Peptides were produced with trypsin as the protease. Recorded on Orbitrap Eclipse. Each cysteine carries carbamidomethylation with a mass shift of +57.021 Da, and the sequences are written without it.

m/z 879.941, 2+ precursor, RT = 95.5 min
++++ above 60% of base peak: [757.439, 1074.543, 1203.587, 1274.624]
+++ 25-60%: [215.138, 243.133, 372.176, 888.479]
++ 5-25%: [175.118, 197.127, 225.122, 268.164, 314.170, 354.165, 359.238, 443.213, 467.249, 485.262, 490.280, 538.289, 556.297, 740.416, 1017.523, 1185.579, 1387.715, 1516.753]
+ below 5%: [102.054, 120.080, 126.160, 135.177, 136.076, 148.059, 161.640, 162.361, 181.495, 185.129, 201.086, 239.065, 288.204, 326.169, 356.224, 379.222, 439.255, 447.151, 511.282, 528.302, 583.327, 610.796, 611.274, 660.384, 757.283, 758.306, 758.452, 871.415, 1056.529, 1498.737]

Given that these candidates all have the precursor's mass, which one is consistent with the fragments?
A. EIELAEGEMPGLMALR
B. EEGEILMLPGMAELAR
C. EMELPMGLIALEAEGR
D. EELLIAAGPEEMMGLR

Candidate A: EIELAEGEMPGLMALR.

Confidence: 99%
Interpreted peaks:
175.118	y1
288.204	y2
359.238	y3
490.280	y4
660.384	y6
757.439	y7
888.479	y8
1017.523	y9
1074.543	y10
1203.587	y11
1274.624	y12
1387.715	y13
1516.753	y14
243.133	b2
372.176	b3
485.262	b4
556.297	b5
871.415	b8
740.416	y7-NH3
1056.529	y10-H2O
1185.579	y11-H2O
1498.737	y14-H2O
225.122	b2-H2O
354.165	b3-H2O
467.249	b4-H2O
538.289	b5-H2O
102.054	a1
215.138	a2
528.302	a5
185.129	LA internal
201.086	AE internal
268.164	PGL internal
314.170	ELA internal
443.213	ELAE internal
447.151	EGEM internal
583.327	PGLMAL internal